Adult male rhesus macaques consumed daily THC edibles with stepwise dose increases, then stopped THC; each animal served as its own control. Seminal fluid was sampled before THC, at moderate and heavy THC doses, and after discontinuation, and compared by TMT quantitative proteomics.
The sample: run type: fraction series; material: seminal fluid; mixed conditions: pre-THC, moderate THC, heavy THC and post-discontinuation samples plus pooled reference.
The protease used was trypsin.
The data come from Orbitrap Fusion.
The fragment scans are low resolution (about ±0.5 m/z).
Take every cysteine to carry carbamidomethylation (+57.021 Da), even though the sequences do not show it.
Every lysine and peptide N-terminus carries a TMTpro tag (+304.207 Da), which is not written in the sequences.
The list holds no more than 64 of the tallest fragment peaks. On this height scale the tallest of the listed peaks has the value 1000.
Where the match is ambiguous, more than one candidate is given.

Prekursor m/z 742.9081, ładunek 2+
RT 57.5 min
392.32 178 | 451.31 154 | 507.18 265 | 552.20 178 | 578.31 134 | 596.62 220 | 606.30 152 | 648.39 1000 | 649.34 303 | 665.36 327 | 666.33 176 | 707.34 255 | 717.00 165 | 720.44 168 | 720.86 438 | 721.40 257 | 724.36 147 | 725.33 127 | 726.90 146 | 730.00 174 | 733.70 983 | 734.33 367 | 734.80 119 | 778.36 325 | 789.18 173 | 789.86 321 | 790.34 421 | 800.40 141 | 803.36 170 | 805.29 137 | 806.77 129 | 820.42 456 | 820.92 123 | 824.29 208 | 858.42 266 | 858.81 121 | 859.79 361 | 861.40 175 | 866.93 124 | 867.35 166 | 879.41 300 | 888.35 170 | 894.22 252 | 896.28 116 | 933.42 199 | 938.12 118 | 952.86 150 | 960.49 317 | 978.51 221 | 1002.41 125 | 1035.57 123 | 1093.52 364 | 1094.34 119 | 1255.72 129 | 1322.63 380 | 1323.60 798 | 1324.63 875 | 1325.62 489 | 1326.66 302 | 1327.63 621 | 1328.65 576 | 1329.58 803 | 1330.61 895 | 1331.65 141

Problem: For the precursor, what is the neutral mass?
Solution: 1483.802 Da, the result of (m/z minus 1.00728) times 2.

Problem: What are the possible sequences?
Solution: SCILTVSGTSR
Reliability: confident

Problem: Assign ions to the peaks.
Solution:
ion	m/z
precursor-H2O^2+	733.70
y8	820.42
y10	1093.52
b3	665.36
b4	778.36
b6-H2O	960.49
b5	879.41
y5	507.18
y7	707.34
b6	978.51
y9	933.42
b1	392.32
b2	552.20
b3 iso1	666.33
b5-H2O	861.40
y8-NH3	803.36
y6	606.30
y10 iso1	1094.34

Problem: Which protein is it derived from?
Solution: Progranulin (GRN, F7HAN1), residues 72 to 82; it is shared, with other genes numbering 1.

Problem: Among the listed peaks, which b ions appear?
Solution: b1, b2, b3, b4, b5 and b6.

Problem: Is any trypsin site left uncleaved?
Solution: Missed sites: 0.